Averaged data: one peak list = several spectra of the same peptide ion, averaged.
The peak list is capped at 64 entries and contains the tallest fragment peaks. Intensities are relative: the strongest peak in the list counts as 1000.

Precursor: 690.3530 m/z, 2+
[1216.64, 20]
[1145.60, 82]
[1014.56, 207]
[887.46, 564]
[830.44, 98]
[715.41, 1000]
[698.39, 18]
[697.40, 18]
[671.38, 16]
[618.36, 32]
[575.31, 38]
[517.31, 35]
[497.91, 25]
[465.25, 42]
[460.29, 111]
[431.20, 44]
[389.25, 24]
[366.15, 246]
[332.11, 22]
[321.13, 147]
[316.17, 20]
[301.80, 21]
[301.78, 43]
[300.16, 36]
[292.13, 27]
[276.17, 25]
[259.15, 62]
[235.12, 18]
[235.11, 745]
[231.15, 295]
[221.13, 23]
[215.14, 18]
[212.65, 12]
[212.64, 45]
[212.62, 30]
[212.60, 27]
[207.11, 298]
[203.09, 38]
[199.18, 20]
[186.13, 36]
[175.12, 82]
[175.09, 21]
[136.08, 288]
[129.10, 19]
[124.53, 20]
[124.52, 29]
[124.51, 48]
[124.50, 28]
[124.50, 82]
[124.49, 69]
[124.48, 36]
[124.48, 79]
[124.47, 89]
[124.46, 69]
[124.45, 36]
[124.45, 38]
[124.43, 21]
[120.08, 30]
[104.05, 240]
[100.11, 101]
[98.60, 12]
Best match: YAMI(+14.02)GDPTGALTR (confidence 0.99)
Elemental formula: C60H98N16O19S | Theoretical neutral mass: 1378.6915 Da | Bond coverage: 12 of 12 | Order not fixed by the main ion series: none
Peak annotations: y1 at 175.12, y2 at 276.17, y3 at 389.25, y4 at 460.29, y5 at 517.31, y6 at 618.36, y7 at 715.41, y8 at 830.44, y9 at 887.46, y10 at 1014.56, y11 at 1145.60, y12 at 1216.64, b2 at 235.11, b3 at 366.15, y7-H2O at 697.40, y7-NH3 at 698.39, a2 at 207.11, AM-CO internal at 175.09, AM internal at 203.09, LT internal at 215.14, MI(+14.02)-CO internal at 231.15, MI(+14.02) internal at 259.15, I(+14.02)GD internal at 300.16, MI(+14.02)G internal at 316.17, MI(+14.02)GD internal at 431.20, immonium M at 104.05, immonium Y at 136.08

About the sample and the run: The sample under study is from Escherichia coli. How were the ions fragmented? By HCD.